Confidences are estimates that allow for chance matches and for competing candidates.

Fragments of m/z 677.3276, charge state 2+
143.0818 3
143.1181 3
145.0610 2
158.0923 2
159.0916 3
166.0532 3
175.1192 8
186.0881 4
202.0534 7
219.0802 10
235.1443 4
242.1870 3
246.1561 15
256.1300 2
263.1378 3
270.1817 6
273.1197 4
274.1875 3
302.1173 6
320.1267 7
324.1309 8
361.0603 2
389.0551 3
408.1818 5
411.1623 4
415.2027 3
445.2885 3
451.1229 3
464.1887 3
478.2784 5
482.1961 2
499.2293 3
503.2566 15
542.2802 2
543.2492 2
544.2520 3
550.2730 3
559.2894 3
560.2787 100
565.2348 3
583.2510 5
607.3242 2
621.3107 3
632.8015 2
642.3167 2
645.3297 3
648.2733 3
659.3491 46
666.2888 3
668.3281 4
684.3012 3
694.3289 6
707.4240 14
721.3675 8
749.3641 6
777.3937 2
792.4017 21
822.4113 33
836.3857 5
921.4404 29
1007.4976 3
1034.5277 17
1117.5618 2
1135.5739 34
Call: AM[Oxidation]TLEANEGFVR
Reliability: high
Modified residues: oxidation on M2
Elemental formula: C57H92N16O20S
Explained intensity: 32%
Cleavages seen: 9 of 11
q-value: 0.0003
Marked peaks:
158.0923 y1-NH3
175.1192 y1
219.0802 b2
256.1300 b3-CH4SO
274.1875 y2
302.1173 b3-H2O
320.1267 b3
415.2027 b4-H2O
478.2784 y4
559.2894 y10-H2O²⁺
607.3242 y5
632.8015 y11-H2O²⁺
645.3297 p-CH4SO²⁺
668.3281 p-H2O²⁺
721.3675 y6
792.4017 y7
921.4404 y8
1034.5277 y9
1117.5618 y10-H2O
1135.5739 y10

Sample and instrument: The sample was prepared from Pseudomonas aeruginosa BWHPSA046. Experimental condition: strain: PAO1; material: total cell lysate; extract: streptavidin enrichment of desthiobiotin-clicked proteins. Proteins were cut into peptides with trypsin. Spectra from Q Exactive Plus. Processing: isotope clusters collapsed and converted to charge 1; other peaks left as measured.